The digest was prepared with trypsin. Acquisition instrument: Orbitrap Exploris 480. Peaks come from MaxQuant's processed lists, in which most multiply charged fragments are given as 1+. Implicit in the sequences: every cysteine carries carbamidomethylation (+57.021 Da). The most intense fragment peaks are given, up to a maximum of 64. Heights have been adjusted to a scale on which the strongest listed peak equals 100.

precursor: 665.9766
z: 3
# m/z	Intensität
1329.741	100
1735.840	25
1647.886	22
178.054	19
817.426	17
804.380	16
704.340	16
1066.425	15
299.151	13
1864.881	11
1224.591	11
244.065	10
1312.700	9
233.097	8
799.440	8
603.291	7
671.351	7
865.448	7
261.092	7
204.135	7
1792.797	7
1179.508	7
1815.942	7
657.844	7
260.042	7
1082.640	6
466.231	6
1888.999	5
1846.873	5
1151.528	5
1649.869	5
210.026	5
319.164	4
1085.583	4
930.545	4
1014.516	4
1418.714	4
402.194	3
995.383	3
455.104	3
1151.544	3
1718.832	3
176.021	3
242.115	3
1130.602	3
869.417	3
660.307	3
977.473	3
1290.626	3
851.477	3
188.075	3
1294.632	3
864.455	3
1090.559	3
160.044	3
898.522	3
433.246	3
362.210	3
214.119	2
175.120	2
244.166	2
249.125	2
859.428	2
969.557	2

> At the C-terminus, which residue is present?
Lysine (K)

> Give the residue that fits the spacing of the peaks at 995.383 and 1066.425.
Here the gap is 71.042, a match for alanine (A) with its residue mass of 71.037.

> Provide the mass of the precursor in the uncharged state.
It comes to 1994.908 Da, via (m/z − 1.00728) × 3.

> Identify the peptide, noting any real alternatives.
MESTEKCEAIITHFN[+0.9840]GK
Reliability: secure

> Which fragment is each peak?
204.135 → y2
233.097 → a2
261.092 → b2
319.164 → y3
466.231 → y4
603.291 → y5
660.307 → p-NH3(3+)
704.340 → y6
817.426 → y7
995.383 → b8
1066.425 → b9
1179.508 → b10
1290.626 → y11
1418.714 → y12
1735.840 → y15
1792.797 → b15
1846.873 → y16-H2O
1864.881 → y16